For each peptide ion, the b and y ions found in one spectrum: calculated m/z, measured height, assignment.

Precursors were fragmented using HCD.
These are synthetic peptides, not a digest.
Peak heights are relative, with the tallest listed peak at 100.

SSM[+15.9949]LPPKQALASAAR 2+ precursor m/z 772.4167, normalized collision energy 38
-----
175.07  6 <b2>
175.12  20 <y1>
322.11  25 <b3>
404.23  7 <y4>
458.27  6 <y9²⁺>
475.26  4 <y5>
506.80  16 <y10²⁺>
555.32  72 <y11²⁺>
588.35  6 <y6>
659.38  16 <y7>
787.44  24 <y8>
915.54  11 <y9>
1012.59  45 <y10>
1109.64  100 <y11>
1222.73  4 <y12>
-----

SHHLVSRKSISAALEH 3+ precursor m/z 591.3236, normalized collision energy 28
-----
156.08  68 <y1>
225.10  65 <b2>
285.12  9 <y2>
362.16  15 <b3>
409.23  2 <b7²⁺>
469.24  2 <y4>
473.27  5 <b8²⁺>
475.24  8 <b4>
516.79  3 <b9²⁺>
573.33  6 <b10²⁺>
574.31  8 <b5>
599.83  6 <y11²⁺>
616.85  2 <b11²⁺>
627.31  5 <y6>
649.36  18 <y12²⁺>
652.37  2 <b12²⁺>
687.88  7 <b13²⁺>
705.91  37 <y13²⁺>
740.39  2 <y7>
744.43  10 <b14²⁺>
774.44  100 <y14²⁺>
808.95  33 <b15²⁺>
827.43  3 <y8>
-----

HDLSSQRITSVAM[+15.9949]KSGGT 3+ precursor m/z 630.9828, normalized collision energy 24
-----
120.07  6 <y1>
177.09  2 <y2>
253.09  100 <b2>
321.14  7 <y4>
366.18  19 <b3>
412.70  11 <b7²⁺>
449.24  10 <y5>
453.21  5 <b4>
469.25  10 <b8²⁺>
519.77  13 <b9²⁺>
563.29  15 <b10²⁺>
596.27  6 <y6>
612.32  8 <y12²⁺>
612.82  29 <b11²⁺>
648.34  37 <b12²⁺>
667.31  13 <y7>
668.30  5 <b6>
676.35  3 <y13²⁺>
719.87  12 <y14²⁺>
721.86  34 <b13²⁺>
763.39  38 <y15²⁺>
766.38  3 <y8>
785.90  14 <b14²⁺>
819.93  95 <y16²⁺>
853.41  5 <y9>
877.44  91 <y17²⁺>
886.44  3 <b17²⁺>
-----

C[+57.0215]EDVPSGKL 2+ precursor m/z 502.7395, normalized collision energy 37
-----
132.10  21 <y1>
260.20  17 <y2>
290.08  32 <b2>
317.22  20 <y3>
404.25  16 <y4>
405.11  95 <b3>
501.30  100 <y5>
504.18  7 <b4>
600.37  10 <y6>
-----

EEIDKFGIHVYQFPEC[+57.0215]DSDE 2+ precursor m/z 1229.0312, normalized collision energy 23
-----
259.09  4 <b2>
263.09  1 <y2>
350.12  1 <y3>
372.18  1 <b3>
465.15  1 <y4>
487.20  2 <b4>
615.30  5 <b5>
625.18  11 <y5>
730.36  1 <b12²⁺>
754.22  2 <y6>
762.37  8 <b6>
803.90  2 <b13²⁺>
819.39  3 <b7>
851.27  100 <y7>
916.95  4 <b15²⁺>
932.47  14 <b8>
985.93  10 <y16²⁺>
996.96  4 <b16²⁺>
998.34  36 <y8>
1043.45  7 <y17²⁺>
1054.48  22 <b17²⁺>
1069.53  9 <b9>
1097.99  5 <b18²⁺>
1099.99  6 <y18²⁺>
1126.40  8 <y9>
1155.50  23 <b19²⁺>
1164.51  4 <y19²⁺>
1168.60  30 <b10>
1289.46  18 <y10>
1331.66  13 <b11>
1388.53  3 <y11>
1459.72  19 <b12>
1525.59  12 <y12>
1606.79  33 <b13>
1695.70  7 <y14>
1832.89  4 <b15>
1842.76  3 <y15>
-----

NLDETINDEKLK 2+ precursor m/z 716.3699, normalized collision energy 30
-----
147.11  18 <y1>
228.13  58 <b2>
260.20  10 <y2>
343.16  16 <b3>
388.29  6 <y3>
472.20  8 <b4>
517.33  13 <y4>
545.29  6 <y9²⁺>
573.25  5 <b5>
602.81  25 <y10²⁺>
632.36  10 <y5>
659.35  18 <y11²⁺>
746.40  33 <y6>
859.49  33 <y7>
960.54  43 <y8>
1089.58  32 <y9>
1204.61  100 <y10>
1285.63  7 <b11>
-----

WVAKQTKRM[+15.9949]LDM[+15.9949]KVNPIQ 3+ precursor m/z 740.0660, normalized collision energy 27
-----
147.08  87 <y1>
260.16  12 <y2>
286.15  53 <b2>
357.21  67 <y3>
471.26  20 <y4>
613.35  8 <b5>
629.86  6 <b10²⁺>
687.37  46 <b11²⁺>
760.89  6 <b12²⁺>
803.43  12 <y13²⁺>
842.49  19 <b7>
845.45  22 <y7>
867.46  29 <y14²⁺>
874.47  21 <b14²⁺>
931.49  100 <b15²⁺>
931.50  100 <y15²⁺>
967.02  93 <y16²⁺>
1016.56  11 <y17²⁺>
1036.56  39 <b17²⁺>
-----

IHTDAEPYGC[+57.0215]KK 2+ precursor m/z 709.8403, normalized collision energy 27
-----
147.11  4 <y1>
251.15  87 <b2>
352.20  10 <b3>
653.30  71 <y11²⁺>
667.30  23 <b6>
752.38  32 <y6>
881.42  8 <y7>
952.46  15 <y8>
1067.48  18 <y9>
1168.53  100 <y10>
-----